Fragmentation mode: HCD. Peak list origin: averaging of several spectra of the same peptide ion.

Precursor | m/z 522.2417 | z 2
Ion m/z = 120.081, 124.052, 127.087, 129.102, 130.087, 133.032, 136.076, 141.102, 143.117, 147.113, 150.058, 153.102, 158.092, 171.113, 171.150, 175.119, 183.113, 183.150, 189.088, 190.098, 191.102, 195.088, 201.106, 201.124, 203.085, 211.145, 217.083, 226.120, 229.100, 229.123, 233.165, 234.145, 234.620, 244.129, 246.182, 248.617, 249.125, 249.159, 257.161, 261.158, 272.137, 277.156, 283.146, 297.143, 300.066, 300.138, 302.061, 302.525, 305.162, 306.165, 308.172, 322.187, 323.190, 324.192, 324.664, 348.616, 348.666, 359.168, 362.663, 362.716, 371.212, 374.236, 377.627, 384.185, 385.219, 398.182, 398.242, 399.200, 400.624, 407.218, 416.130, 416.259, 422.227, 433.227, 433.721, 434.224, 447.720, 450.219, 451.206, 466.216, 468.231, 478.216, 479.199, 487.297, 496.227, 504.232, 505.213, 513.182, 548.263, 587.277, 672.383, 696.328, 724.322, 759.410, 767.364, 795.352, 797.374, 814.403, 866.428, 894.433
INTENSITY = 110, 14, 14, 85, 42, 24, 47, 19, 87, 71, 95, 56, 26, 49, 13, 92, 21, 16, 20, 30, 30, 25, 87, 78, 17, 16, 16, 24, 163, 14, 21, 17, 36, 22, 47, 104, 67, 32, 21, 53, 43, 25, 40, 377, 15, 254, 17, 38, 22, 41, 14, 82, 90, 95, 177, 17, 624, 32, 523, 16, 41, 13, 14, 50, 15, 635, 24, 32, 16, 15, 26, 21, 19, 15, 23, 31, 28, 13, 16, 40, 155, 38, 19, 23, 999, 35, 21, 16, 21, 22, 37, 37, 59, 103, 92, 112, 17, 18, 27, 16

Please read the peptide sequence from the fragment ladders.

The precursor has m/z 522.2417 and charge 2+, which gives a neutral mass of 1042.469 Da.

For the y series, read from the C-terminus and start from water plus a proton (19.018):
y1 150.058: +131.040 = M
y2 249.125: +99.067 = V
y4 451.206: +202.081 = possibly A + M, or C + V, or T + T (order not shown)
y5 548.263: +97.057 = P
Between the last y ion and the whole peptide (MH+): 495.21 = an unresolved gap

We read the b series from the N-terminus, starting from a proton (1.007):
b2 272.137: +271.130 = possibly D + R (order not shown)
b3 359.168: +87.031 = S
b4 496.227: +137.059 = H
b6 724.322: +228.095 = possibly D + L/I, or E + V, or M + P, or N + N (order not shown)
b7 795.352: +71.030 = A
b8 894.433: +99.081 = V
MH+ - H2O - last b ion: 131.03 = M

Across the two ladders, b 724.322 to the complement of y 451.206: 131.04 = M

The steps fix {271.130}SHPMAVM, where a mass stands for residues that they leave open.

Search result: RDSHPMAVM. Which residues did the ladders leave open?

271.130 Da is RD, whose residues add up to 271.128.
Whole peptide: calculated 1042.469 Da, measured 1042.469.

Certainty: 99%
Fragment ions: 150.06 (y1) | 249.13 (y2) | 451.21 (y4) | 548.26 (y5) | 272.14 (b2) | 359.17 (b3) | 496.23 (b4) | 248.62 (b4²⁺) | 297.14 (b5²⁺) | 724.32 (b6) | 362.66 (b6²⁺) | 795.35 (b7) | 398.18 (b7²⁺) | 894.43 (b8) | 447.72 (b8²⁺) | 478.22 (b4-H2O) | 479.20 (b4-NH3) | 468.23 (a4) | 696.33 (a6) | 767.36 (a7) | 866.43 (a8) | 143.12 (internal-AV-CO) | 171.11 (internal-AV) | 201.11 (internal-PM-CO) | 203.09 (internal-MA) | 229.10 (internal-PM) | 300.14 (internal-PMA) | 399.20 (internal-PMAV)